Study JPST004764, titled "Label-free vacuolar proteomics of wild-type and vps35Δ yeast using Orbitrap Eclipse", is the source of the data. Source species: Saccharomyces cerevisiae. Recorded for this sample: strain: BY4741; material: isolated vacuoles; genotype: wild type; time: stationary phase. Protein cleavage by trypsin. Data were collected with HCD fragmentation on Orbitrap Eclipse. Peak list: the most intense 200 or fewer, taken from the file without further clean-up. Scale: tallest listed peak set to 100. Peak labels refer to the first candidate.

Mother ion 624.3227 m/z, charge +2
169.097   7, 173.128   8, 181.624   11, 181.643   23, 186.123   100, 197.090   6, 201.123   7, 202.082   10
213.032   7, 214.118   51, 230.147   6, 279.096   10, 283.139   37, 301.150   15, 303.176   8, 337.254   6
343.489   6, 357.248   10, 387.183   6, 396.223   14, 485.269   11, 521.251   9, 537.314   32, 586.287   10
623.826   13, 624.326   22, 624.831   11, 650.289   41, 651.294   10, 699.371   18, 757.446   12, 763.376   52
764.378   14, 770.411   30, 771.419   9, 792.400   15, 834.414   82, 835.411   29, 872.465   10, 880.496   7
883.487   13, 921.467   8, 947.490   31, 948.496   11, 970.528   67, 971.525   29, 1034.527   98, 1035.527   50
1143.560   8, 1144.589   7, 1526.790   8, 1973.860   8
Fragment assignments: {"173.13": "internal SL-CO", "186.12": "a2", "197.09": "b2-NH3", "201.12": "internal SL", "214.12": "b2", "283.14": "b3-H2O", "301.15": "b3", "303.18": "y2", "396.22": "b4-H2O", "485.27": "b5", "521.25": "y4", "624.33": "parent 2+", "624.83": "parent 2+ M+1", "650.29": "y5", "651.29": "y5 M+1", "763.38": "y6", "764.38": "y6 M+1", "770.41": "y7-CH4SO", "771.42": "y7-CH4SO M+1", "834.41": "y7", "835.41": "y7 M+1", "947.49": "y8", "948.50": "y8 M+1", "970.53": "y9-CH4SO", "971.53": "y9-CH4SO M+1", "1034.53": "y9", "1035.53": "y9 M+1"}
Interpretation: NVSLAIEM(ox)AQR 0.99
Modified residues: oxidation on M8 | Molecular formula: C51H90N16O18S | Monoisotopic mass: 1246.6340 Da | Precursor error: -2.5 ppm | Matched intensity: 76% | Bond coverage: 7 of 10 | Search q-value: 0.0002 | Protein: Translocation protein SEC72 (SEC72, P39742) | Position in protein: 80-90 | Order not shown by the fragments: N1-V2, M8-A9, Q10-R11